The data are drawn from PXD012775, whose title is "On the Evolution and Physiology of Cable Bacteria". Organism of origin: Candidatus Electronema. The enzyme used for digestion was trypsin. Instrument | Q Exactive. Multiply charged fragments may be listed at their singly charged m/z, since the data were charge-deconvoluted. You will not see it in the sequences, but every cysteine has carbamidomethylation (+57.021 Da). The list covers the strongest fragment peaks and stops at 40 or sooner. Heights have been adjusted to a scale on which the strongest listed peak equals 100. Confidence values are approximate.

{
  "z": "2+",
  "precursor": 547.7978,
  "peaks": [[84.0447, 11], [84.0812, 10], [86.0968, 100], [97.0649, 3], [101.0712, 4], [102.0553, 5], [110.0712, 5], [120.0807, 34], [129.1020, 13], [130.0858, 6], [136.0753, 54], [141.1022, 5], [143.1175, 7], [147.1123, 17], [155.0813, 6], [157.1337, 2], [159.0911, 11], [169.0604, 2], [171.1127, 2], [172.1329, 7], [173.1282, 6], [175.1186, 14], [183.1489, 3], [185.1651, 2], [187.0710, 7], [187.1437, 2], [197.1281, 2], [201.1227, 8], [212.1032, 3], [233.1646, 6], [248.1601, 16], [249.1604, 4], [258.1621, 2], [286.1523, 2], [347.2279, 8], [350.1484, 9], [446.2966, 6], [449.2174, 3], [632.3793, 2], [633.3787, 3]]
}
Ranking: {"EGLYWVVTK": "high, 99%"}
Calculated monoisotopic mass: 1093.5808 Da; Bond coverage: 6 of 8; Measured neutral mass: 1093.581 Da; Residues the ladder does not order: E1-G2, L3-Y4
Fragment ions:
147.1123 y1
248.1601 y2
347.2279 y3
446.2966 y4
632.3793 y5
187.0710 b2
129.1020 y1-H2O
130.0858 y1-NH3
169.0604 b2-H2O
102.0553 a1
143.1175 internal GL-CO
171.1127 internal GL
173.1282 internal VT-CO
201.1227 internal VT
258.1621 internal WV-CO
286.1523 internal WV
350.1484 internal YW
449.2174 internal YWV
84.0447 imm. E-H2O
84.0812 imm. K-NH3
86.0968 imm. L/I
136.0753 imm. Y
159.0911 imm. W